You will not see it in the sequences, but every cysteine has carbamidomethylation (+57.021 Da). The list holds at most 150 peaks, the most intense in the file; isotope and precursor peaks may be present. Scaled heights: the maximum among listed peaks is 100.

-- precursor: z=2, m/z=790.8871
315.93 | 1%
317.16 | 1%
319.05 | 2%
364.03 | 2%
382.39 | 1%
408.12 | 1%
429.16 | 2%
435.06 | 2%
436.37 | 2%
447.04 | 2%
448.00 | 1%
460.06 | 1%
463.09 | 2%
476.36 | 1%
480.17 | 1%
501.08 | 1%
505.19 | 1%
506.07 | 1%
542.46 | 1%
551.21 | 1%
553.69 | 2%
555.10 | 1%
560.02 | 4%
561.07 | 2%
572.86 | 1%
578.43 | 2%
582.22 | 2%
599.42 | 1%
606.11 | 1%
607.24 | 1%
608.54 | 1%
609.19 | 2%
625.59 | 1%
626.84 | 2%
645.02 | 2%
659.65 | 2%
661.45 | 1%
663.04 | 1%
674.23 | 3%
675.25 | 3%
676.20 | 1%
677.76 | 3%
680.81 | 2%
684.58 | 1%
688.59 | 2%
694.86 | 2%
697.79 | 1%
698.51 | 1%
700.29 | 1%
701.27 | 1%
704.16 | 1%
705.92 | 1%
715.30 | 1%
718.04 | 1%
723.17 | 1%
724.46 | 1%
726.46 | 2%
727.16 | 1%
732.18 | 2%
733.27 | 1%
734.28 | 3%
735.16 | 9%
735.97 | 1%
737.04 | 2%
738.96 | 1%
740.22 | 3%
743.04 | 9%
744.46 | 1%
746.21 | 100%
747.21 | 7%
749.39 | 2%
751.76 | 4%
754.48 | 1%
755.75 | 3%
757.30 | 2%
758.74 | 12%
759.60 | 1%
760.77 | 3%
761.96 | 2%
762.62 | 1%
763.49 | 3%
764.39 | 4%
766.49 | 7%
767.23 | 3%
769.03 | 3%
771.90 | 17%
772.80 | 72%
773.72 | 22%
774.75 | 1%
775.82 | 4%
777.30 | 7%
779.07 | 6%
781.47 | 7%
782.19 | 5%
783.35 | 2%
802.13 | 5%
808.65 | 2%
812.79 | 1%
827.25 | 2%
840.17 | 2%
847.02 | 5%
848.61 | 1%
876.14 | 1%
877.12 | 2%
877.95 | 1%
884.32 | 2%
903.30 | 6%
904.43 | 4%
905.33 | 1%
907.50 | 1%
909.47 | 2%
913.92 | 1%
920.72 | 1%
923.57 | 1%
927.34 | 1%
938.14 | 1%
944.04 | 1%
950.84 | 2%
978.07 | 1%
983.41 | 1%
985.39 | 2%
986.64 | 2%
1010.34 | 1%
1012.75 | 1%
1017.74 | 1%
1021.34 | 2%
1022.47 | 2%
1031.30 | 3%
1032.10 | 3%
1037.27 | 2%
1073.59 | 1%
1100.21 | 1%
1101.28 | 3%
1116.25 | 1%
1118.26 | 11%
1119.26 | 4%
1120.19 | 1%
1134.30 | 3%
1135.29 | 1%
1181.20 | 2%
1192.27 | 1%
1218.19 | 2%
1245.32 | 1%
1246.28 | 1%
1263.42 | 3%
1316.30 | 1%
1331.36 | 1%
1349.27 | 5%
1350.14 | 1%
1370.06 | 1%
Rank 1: FTDVSQTQNLQSGR, 90%
PTMs: none | Theoretical neutral mass: 1579.7590 Da | Precursor mass error: +0.4 ppm | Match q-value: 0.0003 | Organism: Ceratopteris richardii | Observed mass: 1579.760 Da
Explained peaks:
319.05 y3
435.06 a4
560.02 y5
561.07 y5 M+1
674.23 y6
779.07 b7
802.13 y7
903.30 y8
904.43 y8 M+1
1031.30 y9
1101.28 y10-NH3
1118.26 y10
1119.26 y10 M+1
1134.30 b10
1135.29 b10 M+1
1349.27 b12
1350.14 b12 M+1

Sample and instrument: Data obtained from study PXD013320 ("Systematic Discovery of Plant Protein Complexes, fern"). The sample was sourced from Ceratopteris richardii. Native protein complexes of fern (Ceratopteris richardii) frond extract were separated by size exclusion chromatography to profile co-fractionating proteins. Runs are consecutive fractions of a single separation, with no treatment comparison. Sample details: run type: fraction series; material: frond extract; extract: native extract, size exclusion chromatography. Enzymatic digestion was performed using trypsin. Analysis was carried out on Orbitrap Fusion. Fragments were measured at unit resolution, so match them within 0.5 m/z.